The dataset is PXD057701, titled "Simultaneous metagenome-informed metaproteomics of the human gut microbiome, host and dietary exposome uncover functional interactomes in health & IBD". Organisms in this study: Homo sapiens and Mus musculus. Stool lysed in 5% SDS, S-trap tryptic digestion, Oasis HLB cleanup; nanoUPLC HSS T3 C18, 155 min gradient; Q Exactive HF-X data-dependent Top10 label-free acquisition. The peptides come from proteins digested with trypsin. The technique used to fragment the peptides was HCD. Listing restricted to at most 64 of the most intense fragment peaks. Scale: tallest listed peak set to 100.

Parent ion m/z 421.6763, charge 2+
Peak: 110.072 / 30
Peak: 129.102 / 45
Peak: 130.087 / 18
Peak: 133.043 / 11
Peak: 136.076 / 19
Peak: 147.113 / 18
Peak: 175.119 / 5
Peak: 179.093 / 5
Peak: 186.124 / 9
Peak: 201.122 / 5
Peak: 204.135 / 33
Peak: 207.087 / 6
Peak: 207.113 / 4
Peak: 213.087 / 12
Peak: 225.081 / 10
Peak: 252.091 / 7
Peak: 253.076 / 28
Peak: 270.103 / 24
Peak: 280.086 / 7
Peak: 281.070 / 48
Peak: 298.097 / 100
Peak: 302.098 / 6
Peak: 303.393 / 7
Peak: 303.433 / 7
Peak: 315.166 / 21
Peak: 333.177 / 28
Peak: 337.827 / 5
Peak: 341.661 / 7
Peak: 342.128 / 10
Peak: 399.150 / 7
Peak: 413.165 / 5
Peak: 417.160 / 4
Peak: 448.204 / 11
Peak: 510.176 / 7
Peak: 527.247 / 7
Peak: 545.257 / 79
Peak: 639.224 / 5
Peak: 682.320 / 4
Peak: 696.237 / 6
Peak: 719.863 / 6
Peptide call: C(+57.02)HPDEGK (confidence 99%)
Mods: carbamidomethylation on C1
Formula: C33H51N11O13S
Precursor error: -1.0 ppm
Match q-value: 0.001
Protein: Mucin-2 (Muc2, Q80Z19)
Location: 1219-1225
Measured neutral mass: 841.338 Da
Residues the ladder does not order: none
Assigned peaks: b2 = 298.097, y5 = 545.257, y1-H2O = 129.102, y2 = 204.135, imm H = 110.072, y3 = 333.177, a2 = 270.103, y3-H2O = 315.166, y1 = 147.113, y1-NH3 = 130.087, int PD = 213.087, y4 = 448.204, a1 = 133.043, int PDE = 342.128, y2-H2O = 186.124, b2-H2O = 280.086, b4 = 510.176, int PDEG = 399.150, y6^2 = 341.661, y5-H2O = 527.247, b6 = 696.237, int DEG = 302.098, b5 = 639.224, p-NH3^2 = 413.165, y6 = 682.320